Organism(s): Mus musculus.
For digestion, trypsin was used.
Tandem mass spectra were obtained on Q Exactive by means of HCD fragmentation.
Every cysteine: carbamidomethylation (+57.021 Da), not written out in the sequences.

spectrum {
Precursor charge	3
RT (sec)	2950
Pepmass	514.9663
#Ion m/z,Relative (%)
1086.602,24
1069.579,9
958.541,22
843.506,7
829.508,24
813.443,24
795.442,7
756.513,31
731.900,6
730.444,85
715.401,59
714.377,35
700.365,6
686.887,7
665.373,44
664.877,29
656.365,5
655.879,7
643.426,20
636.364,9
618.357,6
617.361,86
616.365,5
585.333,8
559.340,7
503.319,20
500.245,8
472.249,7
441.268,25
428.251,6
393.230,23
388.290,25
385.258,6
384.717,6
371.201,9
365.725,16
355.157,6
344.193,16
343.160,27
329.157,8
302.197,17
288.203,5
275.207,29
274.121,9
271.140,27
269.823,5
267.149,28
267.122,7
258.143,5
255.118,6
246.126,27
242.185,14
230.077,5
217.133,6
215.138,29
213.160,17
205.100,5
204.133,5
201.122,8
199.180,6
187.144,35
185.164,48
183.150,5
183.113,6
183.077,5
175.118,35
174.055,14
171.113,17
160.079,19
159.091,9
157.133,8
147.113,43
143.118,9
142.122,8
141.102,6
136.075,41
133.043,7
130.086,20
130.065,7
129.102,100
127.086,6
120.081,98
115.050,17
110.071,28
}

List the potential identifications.
ITK(gg)QEVLNDLKK
Assignment confidence: 99%

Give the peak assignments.
129.102,y1-H2O
130.086,y1-NH3
147.113,y1
187.144,a2
215.138,b2
275.207,y2
343.160,int(LND)
365.725,y6++
388.290,y3
472.249,int(TK(gg)Q)
500.245,int(K(gg)QE)
503.319,y4
585.333,b4
617.361,y5
655.879,y10-H2O++
656.365,y10-NH3++
664.877,y10++
665.373,y10++ 13C
714.377,b5
715.401,y11++
730.444,y6
813.443,b6
829.508,y7
1069.579,y9-NH3
1086.602,y9

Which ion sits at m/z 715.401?
The peak at m/z 715.401 belongs to y11++, i.e. the last 11 residues (TKQEVLNDLKK), charge 2+.

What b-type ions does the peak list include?
b2, b4, b5 and b6.